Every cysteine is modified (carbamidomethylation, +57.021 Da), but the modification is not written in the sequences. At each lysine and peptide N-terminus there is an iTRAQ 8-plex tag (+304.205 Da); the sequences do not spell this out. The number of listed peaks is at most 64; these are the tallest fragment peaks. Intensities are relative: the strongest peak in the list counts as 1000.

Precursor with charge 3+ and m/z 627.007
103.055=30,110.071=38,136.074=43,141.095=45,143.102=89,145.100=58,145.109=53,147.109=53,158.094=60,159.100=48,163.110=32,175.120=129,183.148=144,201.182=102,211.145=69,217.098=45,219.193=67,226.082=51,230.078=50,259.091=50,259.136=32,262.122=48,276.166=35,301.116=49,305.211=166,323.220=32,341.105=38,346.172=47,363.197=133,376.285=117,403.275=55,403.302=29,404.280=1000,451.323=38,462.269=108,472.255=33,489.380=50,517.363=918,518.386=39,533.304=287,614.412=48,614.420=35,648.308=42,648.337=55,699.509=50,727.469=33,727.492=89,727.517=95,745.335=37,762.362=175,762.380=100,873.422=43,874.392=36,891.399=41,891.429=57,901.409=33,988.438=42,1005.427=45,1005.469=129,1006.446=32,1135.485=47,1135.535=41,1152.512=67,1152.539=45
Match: VIPIFNENDAVSTR
Probability: 99%
Modifications: only the fixed ones | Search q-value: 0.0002 | Neutral mass: 1877.999 Da | Residues whose order the peaks leave open: none
Peak labels:
103.055=30 n/a,110.071=38 n/a,136.074=43 n/a,141.095=45 n/a,143.102=89 n/a,145.100=58 n/a,145.109=53 n/a,147.109=53 n/a,158.094=60 y1-NH3,159.100=48 n/a,163.110=32 n/a,175.120=129 y1,183.148=144 n/a,201.182=102 n/a,211.145=69 internal-IP,217.098=45 n/a,219.193=67 n/a,226.082=51 n/a,230.078=50 internal-ND,259.091=50 n/a,259.136=32 y2-NH3,262.122=48 n/a,276.166=35 y2,301.116=49 internal-NDA,305.211=166 whole tag,323.220=32 n/a,341.105=38 n/a,346.172=47 y3-NH3,363.197=133 y3,376.285=117 a1,403.275=55 n/a,403.302=29 n/a,404.280=1000 b1,451.323=38 n/a,462.269=108 y4,472.255=33 internal-PIFN,489.380=50 a2,517.363=918 b2,518.386=39 n/a,533.304=287 y5,614.412=48 n/a,614.420=35 b3,648.308=42 n/a,648.337=55 y6,699.509=50 a4,727.469=33 n/a,727.492=89 b4,727.517=95 n/a,745.335=37 y7-NH3,762.362=175 n/a,762.380=100 y7,873.422=43 y8-H2O,874.392=36 y8-NH3,891.399=41 n/a,891.429=57 y8,901.409=33 n/a,988.438=42 y9-NH3,1005.427=45 n/a,1005.469=129 y9,1006.446=32 n/a,1135.485=47 y10-NH3,1135.535=41 n/a,1152.512=67 n/a,1152.539=45 y10

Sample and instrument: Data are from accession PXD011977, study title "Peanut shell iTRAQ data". The sample was sourced from Arachis hypogaea. Conditions of this sample: run type: fraction series; material: shell; extract: high-pH reversed-phase peptide fraction; itraq channels: mixed treatment conditions. Digested with trypsin. Source instrument: TripleTOF 5600.